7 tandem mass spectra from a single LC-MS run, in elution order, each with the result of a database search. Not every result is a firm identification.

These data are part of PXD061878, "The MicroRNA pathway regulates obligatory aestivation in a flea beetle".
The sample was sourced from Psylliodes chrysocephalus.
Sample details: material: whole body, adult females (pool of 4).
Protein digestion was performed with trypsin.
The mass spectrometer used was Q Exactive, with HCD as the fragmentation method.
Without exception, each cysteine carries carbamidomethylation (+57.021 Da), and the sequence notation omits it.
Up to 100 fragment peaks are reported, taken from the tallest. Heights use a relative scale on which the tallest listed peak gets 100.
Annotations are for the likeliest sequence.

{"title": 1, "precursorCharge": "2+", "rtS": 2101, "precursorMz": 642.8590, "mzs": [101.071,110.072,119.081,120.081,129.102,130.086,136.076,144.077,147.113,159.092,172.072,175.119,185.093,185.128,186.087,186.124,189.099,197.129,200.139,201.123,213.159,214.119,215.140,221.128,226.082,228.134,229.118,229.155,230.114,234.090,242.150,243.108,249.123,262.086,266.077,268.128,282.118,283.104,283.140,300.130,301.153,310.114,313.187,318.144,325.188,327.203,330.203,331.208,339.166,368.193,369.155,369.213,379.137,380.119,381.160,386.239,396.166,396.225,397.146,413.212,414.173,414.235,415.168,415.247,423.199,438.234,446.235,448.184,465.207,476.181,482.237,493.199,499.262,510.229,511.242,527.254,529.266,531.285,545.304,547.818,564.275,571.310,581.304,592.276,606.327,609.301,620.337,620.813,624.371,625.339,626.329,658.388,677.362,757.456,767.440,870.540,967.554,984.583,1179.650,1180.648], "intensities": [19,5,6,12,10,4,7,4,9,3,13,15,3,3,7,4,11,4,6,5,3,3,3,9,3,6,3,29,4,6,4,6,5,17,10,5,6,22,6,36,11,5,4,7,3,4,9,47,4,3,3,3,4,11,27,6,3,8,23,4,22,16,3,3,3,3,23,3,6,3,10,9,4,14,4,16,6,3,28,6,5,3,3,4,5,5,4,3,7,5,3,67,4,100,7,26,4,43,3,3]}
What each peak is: 757.456 y7, 658.388 y6, 331.208 y3, 984.583 y9, 300.130 b3, 545.304 y5, 870.540 y8, 446.235 y4, 397.146 b4-NH3, 283.104 b3-NH3, 414.173 b4, 101.071 immonium Q, 527.254 b5, 175.119 y1, 510.229 b5-NH3, 172.072 b2, 186.087 internal GQ, 243.108 internal QN, 282.118 b3-H2O, 228.134 internal NI, 200.139 internal NI-CO, 547.818 y10-H2O^2, 609.301 b6-NH3, 327.203 internal NIV, 499.262 a5, 144.077 a2, 413.212 internal GQNI, 967.554 y9-NH3, 626.329 b6, 213.159 internal IV, 396.166 b4-H2O
Top hit: NGQNIVLVDGVR isolated at M+1 (confidence 99%)
Modified residues: none

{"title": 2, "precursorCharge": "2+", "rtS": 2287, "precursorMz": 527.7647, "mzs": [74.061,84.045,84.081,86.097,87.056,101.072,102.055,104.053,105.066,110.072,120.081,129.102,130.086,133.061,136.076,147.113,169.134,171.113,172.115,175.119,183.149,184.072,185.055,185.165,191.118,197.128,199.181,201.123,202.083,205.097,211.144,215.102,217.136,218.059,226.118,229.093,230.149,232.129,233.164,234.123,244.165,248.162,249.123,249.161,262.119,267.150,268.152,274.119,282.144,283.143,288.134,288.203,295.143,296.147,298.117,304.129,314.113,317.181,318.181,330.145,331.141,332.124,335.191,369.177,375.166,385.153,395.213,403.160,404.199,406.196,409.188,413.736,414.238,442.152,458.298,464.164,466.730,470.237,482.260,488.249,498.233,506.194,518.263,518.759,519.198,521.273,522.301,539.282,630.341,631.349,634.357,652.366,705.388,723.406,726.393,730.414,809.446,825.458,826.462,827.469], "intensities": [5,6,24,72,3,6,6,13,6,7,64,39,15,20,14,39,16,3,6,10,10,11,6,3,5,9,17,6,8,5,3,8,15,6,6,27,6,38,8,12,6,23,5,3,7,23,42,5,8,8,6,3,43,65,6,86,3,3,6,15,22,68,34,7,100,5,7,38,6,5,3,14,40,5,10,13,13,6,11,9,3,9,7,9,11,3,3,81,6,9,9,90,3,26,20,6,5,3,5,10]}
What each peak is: 375.166 a4, 652.366 y6, 304.129 a3, 539.282 y5, 86.097 immonium L/I, 332.124 b3, 120.081 immonium F, 147.113 y1, 129.102 y1-H2O, 403.160 b4, 335.191 y3, 723.406 y7, 84.081 immonium K-NH3, 248.162 y2, 130.086 y1-NH3, 482.260 y4, 518.759 parent-H2O^2, 634.357 y6-H2O, 185.055 b2, 318.181 internal LGF, 230.149 y2-H2O, 205.097 internal GF, 385.153 b4-H2O, 74.061 immonium T, 314.113 b3-H2O, 521.273 y5-H2O, 317.181 y3-H2O, 498.233 b5-H2O, 705.388 y7-H2O, 171.113 internal LG
Top hit: SN[Ammonia-loss]FALGFSTK (confidence 45%)

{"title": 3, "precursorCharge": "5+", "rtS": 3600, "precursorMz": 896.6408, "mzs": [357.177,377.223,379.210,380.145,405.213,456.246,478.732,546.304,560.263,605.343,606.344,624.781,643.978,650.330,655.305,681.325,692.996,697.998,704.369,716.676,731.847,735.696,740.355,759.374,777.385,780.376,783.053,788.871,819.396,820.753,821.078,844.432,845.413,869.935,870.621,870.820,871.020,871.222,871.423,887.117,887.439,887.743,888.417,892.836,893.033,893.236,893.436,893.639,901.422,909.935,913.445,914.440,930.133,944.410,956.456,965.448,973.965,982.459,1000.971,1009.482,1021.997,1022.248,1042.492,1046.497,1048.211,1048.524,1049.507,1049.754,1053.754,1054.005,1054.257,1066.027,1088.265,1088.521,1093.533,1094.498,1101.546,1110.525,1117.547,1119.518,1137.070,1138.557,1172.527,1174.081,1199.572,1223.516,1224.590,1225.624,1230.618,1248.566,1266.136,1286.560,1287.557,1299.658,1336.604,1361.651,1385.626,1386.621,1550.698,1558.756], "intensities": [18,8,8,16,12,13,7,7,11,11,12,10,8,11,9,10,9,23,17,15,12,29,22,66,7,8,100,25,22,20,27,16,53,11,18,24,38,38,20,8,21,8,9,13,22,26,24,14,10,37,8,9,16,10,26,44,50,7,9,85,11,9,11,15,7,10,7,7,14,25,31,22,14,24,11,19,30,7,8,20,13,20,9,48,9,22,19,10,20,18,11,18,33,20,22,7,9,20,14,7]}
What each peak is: 783.053 b21^3, 1009.482 y18^2, 759.374 b20^3, 845.413 y15^2, 973.965 y17^2, 1174.081 b21^2, 965.448 y17-NH3^2, 871.020 y39^5+2i, 871.222 y39^5+3i, 909.935 y16^2, 1101.546 y20^2, 735.696 b19^3, 893.236 parent-NH3^5+2i, 956.456 y9, 788.871 y14^2, 893.436 parent-NH3^5+3i, 870.820 y39^5+i, 697.998 b18^3, 1066.027 y19^2, 819.396 y8, 893.033 parent-NH3^5+i, 1138.557 b20^2, 1230.618 b22^2, 820.753 b22^3, 1119.518 y10, 357.177 internal VEQ, 870.621 y39^5, 1248.566 y11, 704.369 y7, 930.133 b25^3, 844.432 b23^3, 1046.497 b18^2, 1137.070 y21^2, 892.836 parent-NH3^5, 731.847 y13^2, 1266.136 b23^2, 1093.533 y29^3, 560.263 y10^2, 944.410 b8, 681.325 y12^2, 901.422 y16-NH3^2, 624.781 y11^2, 1199.572 b11, 1000.971 y18-NH3^2, 887.117 b24^3, 1110.525 b10-H2O, 478.732 y9^2, 1361.651 y12, 546.304 y5, 982.459 b17^2
Top hit: KHEAFESDLAAHQDRVEQIAAIAQELNTLEYHDSASVNAR isolated at M+2 (confidence 99%)
Modified residues: none

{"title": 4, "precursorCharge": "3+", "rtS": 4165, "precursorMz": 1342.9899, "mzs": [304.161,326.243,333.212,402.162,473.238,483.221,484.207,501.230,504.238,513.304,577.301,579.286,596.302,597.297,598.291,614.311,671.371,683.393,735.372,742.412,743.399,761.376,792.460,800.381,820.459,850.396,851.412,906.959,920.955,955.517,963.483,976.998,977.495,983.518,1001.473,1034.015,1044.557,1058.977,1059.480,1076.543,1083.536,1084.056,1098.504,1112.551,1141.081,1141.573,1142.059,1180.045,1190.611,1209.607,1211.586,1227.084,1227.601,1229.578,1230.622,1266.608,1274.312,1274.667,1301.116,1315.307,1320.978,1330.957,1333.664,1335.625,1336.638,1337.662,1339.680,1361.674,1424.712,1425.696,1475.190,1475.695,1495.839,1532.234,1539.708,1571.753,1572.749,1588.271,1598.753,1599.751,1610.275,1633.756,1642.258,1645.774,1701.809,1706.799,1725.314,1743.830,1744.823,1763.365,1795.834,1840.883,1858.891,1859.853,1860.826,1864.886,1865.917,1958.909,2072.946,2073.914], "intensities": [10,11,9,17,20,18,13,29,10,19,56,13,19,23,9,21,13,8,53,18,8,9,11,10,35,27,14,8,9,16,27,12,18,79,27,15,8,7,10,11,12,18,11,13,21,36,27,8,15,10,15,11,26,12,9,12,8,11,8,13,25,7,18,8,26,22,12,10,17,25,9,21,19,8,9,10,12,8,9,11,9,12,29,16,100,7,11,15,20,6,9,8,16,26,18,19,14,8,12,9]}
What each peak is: 577.301 y5, 735.372 y7, 1141.573 b21^2, 501.230 b5, 1642.258 y30^2, 963.483 y9, 850.396 y8, 1336.638 parent-NH3^3, 1227.601 b23^2, 1320.978 parent-CH4SO^3, 597.297 b6-NH3, 1337.662 y12, 1475.695 b27^2+i, 614.311 b6, 1744.823 y16+i, 473.238 y9-H2O^2, 596.302 b6-H2O, 513.304 y5-CH4SO, 1084.056 b20^2, 977.495 b18^2, 742.412 b7, 483.221 b5-H2O, 1424.712 y13, 402.162 b4, 1645.774 b30^2, 1743.830 y16, 1190.611 y11, 484.207 b5-NH3, 671.371 y7-CH4SO, 1112.551 b11, 1572.749 y14+i, 1633.756 y30-NH3^2, 1599.751 b15, 1571.753 y14, 800.381 b15^2, 333.212 y3, 920.955 b17^2, 1475.190 b27^2, 1610.275 y30-CH4SO^2, 1840.883 b17, 1335.625 b25-H2O^2, 1301.116 b24^2, 1588.271 b29^2
Top hit: TENGVLKPGTDKEN[Deamidated]DQLLNVDGDFSFNLLDGTPM[Oxidation]SVK isolated at M+2 (confidence 90%)
Modified residues: deamidation on N14 and oxidation on M34

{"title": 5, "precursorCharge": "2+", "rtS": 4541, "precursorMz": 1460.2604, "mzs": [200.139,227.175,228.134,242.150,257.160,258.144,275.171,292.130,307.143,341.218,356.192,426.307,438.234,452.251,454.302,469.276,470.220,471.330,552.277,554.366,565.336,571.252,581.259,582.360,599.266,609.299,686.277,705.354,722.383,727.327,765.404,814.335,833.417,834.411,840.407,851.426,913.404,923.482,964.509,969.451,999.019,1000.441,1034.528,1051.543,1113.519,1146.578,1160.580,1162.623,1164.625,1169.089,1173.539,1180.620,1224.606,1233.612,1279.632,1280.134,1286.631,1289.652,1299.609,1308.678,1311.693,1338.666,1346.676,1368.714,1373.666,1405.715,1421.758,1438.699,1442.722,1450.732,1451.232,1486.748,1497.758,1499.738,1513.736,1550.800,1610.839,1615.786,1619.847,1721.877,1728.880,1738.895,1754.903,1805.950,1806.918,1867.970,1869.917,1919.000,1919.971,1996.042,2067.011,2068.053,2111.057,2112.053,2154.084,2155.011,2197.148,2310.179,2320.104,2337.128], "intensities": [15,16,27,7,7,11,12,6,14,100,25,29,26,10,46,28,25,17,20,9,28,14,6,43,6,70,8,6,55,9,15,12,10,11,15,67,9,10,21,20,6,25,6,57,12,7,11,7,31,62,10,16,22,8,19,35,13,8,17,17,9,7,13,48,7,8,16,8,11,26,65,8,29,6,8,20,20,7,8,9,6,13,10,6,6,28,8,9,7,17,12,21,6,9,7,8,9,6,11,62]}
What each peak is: 341.218 b3, 609.299 y5, 851.426 y7, 1169.089 y20^2, 1051.543 y9, 722.383 y6, 1368.714 y12, 454.302 b4, 582.360 b5, 1164.625 y10, 426.307 a4, 1497.758 y13, 469.276 internal LNLQ, 565.336 b5-NH3, 1867.970 b16, 228.134 internal LN, 438.234 y3, 356.192 internal NLQ, 1224.606 y21-NH3^2, 964.509 y8, 1610.839 y14, 552.277 y4, 1550.800 b13, 1996.042 y17, 1308.678 b11, 1180.620 b10, 1421.758 b12, 227.175 b2, 200.139 internal LN-CO, 1738.895 y15, 1346.676 y23^2, 275.171 y2, 1160.580 y20-NH3^2, 258.144 y2-NH3, 923.482 b8, 1754.903 b15, 833.417 y7-H2O, 2197.148 b19, 2112.053 y18+i, 1311.693 y11, 727.327 internal PEDKEQ, 1721.877 y15-NH3, 554.366 a5, 1289.652 y22^2, 257.160 y2-H2O, 242.150 internal LQ, 705.354 y6-NH3, 2111.057 y18, 292.130 internal YQ, 599.266 internal PEDKE
Top hit: LLNLQPEDKEQLEGFLSIELGNYQK isolated at M+1 (confidence 99%)
Modified residues: none

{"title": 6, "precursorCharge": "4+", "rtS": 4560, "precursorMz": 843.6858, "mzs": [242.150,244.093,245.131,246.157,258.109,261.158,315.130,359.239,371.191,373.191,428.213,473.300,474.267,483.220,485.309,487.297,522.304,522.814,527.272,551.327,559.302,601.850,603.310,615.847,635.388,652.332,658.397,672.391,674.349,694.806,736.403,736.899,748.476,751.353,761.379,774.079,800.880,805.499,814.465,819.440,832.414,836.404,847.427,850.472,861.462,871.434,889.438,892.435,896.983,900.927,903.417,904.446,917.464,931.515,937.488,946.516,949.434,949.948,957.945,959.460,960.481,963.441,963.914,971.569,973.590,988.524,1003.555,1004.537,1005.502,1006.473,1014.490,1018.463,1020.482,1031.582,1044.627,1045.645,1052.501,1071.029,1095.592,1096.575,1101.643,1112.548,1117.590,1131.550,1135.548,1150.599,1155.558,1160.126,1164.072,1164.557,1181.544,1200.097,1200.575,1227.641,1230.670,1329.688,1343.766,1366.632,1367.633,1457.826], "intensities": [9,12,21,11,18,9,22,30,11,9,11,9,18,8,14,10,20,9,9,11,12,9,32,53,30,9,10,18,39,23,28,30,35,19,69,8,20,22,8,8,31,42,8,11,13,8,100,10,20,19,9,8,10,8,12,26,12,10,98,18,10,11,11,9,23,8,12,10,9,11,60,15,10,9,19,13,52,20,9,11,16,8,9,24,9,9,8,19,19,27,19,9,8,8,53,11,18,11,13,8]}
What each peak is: nothing assigned
Top hit: unassigned

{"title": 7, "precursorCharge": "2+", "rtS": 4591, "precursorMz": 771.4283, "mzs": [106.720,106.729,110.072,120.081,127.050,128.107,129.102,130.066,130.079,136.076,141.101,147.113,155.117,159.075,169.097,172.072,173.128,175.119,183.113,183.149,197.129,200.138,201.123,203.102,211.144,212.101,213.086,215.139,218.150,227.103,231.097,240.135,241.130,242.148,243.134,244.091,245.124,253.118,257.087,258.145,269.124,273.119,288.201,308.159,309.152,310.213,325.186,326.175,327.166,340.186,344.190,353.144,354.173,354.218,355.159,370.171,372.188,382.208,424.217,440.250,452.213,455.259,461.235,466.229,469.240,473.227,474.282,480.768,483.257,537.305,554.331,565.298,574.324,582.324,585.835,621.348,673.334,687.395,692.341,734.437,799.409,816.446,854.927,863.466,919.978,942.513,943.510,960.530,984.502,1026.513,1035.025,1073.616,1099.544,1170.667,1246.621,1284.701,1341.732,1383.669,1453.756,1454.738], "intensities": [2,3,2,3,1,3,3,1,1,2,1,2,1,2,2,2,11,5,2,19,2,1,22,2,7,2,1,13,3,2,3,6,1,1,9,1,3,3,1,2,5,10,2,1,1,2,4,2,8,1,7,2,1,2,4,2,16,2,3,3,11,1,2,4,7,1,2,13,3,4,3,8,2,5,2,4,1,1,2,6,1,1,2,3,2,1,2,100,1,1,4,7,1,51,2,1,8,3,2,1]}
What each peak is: 960.530 y7, 1170.667 y9, 201.123 b2, 183.149 internal PL-CO, 372.188 b4, 480.768 y7^2, 215.139 internal EI-CO, 173.128 a2, 452.213 b5-NH3, 273.119 internal TGN, 243.134 internal EI, 1341.732 y11, 565.298 b6-NH3, 211.144 internal PL, 469.240 b5, 344.190 a4, 1073.616 y8, 734.437 y5, 240.135 b3-H2O, 269.124 internal GNP, 175.119 y1, 582.324 b6, 621.348 y4, 355.159 b4-NH3, 325.186 internal NPL, 120.081 immonium F, 554.331 a6, 183.113 b2-H2O, 474.282 y3, 370.171 internal TGNP, 227.103 internal PE, 172.072 internal GN, 382.208 internal GNPL, 159.075 internal TG, 258.145 b3, 943.510 y7-NH3, 288.201 y2, 585.835 y9^2, 212.101 internal NP, 942.513 y7-H2O, 340.186 internal LPE, 354.173 b4-H2O, 1284.701 y10, 673.334 internal PEIFW
Top hit: VTGNPLPEIFWLR (confidence 75%)